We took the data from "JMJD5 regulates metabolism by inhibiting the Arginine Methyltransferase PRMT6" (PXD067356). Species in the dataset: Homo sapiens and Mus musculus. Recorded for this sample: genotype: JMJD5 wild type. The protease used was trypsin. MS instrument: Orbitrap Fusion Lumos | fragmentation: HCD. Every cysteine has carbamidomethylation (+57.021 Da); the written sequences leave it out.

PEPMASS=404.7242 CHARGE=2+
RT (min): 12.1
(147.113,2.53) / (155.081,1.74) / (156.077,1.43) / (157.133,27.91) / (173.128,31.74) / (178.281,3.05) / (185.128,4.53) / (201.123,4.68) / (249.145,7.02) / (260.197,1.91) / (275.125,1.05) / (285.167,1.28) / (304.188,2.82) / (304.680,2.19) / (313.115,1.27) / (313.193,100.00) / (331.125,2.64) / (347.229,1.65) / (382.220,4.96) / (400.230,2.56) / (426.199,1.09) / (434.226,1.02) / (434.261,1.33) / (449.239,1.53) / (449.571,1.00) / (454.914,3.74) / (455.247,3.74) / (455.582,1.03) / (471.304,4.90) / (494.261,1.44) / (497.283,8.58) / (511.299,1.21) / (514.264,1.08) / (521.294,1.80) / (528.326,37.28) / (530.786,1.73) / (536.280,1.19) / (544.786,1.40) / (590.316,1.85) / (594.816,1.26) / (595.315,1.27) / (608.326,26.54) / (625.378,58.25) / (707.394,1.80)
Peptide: TVSSSSLK
Certainty: 0.99
Mods: none; Formula: C33H61N9O14; Precursor error: +0.1 ppm; Backbone bonds with an ion: 7 of 7; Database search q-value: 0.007; Precursor neutral mass: 807.434 Da; Order taken from the database: none
Marked peaks: {"147.113": "y1+", "173.128": "a2+", "201.123": "b2+", "260.197": "y2+", "347.229": "y3+", "434.261": "y4+", "521.294": "y5+", "590.316": "y6-H2O+", "608.326": "y6+", "707.394": "y7+"}